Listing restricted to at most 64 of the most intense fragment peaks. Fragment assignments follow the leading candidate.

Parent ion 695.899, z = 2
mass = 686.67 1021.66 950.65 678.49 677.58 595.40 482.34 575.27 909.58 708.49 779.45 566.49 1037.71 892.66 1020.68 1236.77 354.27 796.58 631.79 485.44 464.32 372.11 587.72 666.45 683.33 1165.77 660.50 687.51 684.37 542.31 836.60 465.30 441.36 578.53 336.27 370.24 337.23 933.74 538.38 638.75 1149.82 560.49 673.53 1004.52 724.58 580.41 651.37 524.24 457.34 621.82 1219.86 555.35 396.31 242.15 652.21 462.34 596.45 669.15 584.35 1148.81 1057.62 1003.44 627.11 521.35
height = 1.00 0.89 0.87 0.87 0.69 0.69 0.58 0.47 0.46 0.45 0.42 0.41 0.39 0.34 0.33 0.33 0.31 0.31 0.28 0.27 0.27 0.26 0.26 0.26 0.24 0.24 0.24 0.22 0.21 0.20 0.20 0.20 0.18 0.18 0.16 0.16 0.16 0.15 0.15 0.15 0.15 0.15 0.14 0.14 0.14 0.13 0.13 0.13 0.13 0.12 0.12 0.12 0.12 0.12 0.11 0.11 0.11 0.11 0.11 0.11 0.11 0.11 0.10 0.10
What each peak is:
b3: 242.15
y3-H2O: 336.27
y3: 354.27
b4: 370.24
b5: 441.36
y4-H2O: 464.32
y4: 482.34
b6-NH3: 538.38
b6: 555.35
y10^2+: 575.27
y5: 595.40
y5 isotope: 596.45
y12^2+: 660.50
b7-NH3: 666.45
b7: 683.33
prec-H2O^2+: 686.67
y6: 708.49
b8-NH3: 779.45
b8: 796.58
y7: 836.60
b9: 909.58
y8: 950.65
y9: 1021.66
b10: 1037.71
y10: 1149.82
b11: 1165.77
b12: 1236.77
Sequence: AGLQANQLLQQAK[Label:13C(6)15N(2)]
Confidence in the match: almost certain
Modified residues: a heavy SILAC label on K13 | Theoretical neutral mass: 1389.7820 Da | Explained intensity: 56% | Bonds covered: 11 of 12 | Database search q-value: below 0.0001 | Protein match: Aminotransferase, class V (NWMN_1610, A0A0H3KDB3) | Neutral mass: 1389.783 Da | Order not shown by the fragments: G2-L3

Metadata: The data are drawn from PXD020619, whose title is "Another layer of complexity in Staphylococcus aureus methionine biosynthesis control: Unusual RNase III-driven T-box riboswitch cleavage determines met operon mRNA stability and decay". Sample from Staphylococcus aureus subsp. aureus str. Newman. Protease: trypsin. Fragmentation by CID. Fragments were measured at unit resolution, so match them within 0.5 m/z.